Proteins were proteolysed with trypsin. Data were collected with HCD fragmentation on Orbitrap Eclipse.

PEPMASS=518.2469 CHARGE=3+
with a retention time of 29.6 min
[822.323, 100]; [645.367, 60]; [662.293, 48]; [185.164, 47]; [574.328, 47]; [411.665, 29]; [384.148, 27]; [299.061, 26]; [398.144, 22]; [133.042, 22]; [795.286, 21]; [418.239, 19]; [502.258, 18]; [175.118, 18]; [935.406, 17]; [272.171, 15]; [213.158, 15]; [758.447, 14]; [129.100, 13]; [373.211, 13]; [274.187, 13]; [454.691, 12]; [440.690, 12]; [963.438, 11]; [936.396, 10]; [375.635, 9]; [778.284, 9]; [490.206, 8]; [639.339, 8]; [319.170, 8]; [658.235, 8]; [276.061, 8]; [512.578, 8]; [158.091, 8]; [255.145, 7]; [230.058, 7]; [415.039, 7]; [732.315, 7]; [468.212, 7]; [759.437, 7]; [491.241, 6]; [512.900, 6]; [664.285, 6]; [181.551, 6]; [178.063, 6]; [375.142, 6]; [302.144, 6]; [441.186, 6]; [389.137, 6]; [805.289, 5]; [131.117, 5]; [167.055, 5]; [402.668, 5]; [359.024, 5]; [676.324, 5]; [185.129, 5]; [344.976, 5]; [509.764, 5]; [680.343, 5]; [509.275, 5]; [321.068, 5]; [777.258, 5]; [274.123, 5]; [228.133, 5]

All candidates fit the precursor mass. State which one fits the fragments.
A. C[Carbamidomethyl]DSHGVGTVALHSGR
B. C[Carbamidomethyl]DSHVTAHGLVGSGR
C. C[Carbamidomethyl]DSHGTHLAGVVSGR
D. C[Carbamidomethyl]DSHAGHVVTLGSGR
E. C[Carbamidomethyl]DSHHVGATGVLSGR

It is C, C[Carbamidomethyl]DSHGTHLAGVVSGR. Looking at matched b and y ions, we get 4 for A, 6 for B, 13 for C, 4 for D and 4 for E.

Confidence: 99%
Annotation:
mz,ion
175.12,y1
319.17,y3
418.24,y4
574.33,y6
645.37,y7
758.45,y8
639.34,y13^2
276.06,b2
658.24,b6
795.29,b7
398.14,b7^2
454.69,b8^2
490.21,b9^2
158.09,y1-NH3
302.14,y3-NH3
777.26,b7-H2O
389.14,b7-H2O^2
133.04,a1
512.58,parent-NH3^3
228.13,internal AGV
Apparently also in the isolation window: VLC[Carbamidomethyl]C[Carbamidomethyl]ETPR (2+), giving b2 213.16, y2 272.17, y4 502.26, y5 662.29, y6 822.32, y7 935.41